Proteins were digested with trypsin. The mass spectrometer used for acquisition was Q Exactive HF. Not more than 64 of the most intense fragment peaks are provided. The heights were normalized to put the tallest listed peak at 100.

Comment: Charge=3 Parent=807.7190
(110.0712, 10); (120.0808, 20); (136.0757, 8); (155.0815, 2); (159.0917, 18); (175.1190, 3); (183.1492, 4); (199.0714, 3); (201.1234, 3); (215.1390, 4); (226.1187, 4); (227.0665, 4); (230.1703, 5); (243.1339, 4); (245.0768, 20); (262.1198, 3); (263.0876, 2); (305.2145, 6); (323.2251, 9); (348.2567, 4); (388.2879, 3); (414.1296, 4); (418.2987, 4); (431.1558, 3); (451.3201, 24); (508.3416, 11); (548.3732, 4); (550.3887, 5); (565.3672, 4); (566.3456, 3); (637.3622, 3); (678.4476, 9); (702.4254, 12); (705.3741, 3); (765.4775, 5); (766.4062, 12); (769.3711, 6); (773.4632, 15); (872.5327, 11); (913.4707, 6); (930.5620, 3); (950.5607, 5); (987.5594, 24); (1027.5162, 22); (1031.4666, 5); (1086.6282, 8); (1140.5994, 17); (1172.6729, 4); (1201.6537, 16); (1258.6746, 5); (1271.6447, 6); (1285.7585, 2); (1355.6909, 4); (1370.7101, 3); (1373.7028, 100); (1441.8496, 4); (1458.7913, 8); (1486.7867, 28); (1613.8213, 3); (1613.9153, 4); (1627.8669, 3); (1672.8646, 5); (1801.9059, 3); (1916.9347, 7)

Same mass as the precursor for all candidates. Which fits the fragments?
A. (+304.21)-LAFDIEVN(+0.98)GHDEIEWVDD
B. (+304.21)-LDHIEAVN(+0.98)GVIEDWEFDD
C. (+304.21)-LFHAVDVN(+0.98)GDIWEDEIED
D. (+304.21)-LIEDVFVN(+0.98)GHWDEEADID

C; (+304.21)-LFHAVDVN(+0.98)GDIWEDEIED. Matches among the b and y ions: 1 for A, 1 for B, 15 for C and 1 for D.

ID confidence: near certain
Ion assignments: 263.0876: y2, 418.2987: b1, 565.3672: b2, 702.4254: b3, 773.4632: b4, 872.5327: b5, 987.5594: b6, 1086.6282: b7, 1201.6537: b8, 1258.6746: b9, 1373.7028: b10, 1486.7867: b11, 1672.8646: b12, 1801.9059: b13, 1916.9347: b14, 245.0768: y2-H2O, 1355.6909: b10-H2O, 1458.7913: a11, 215.1390: int. EI-CO, 243.1339: int. EI, 431.1558: int. WED, 110.0712: imm. H, 120.0808: imm. F, 159.0917: imm. W, 305.2145: intact tag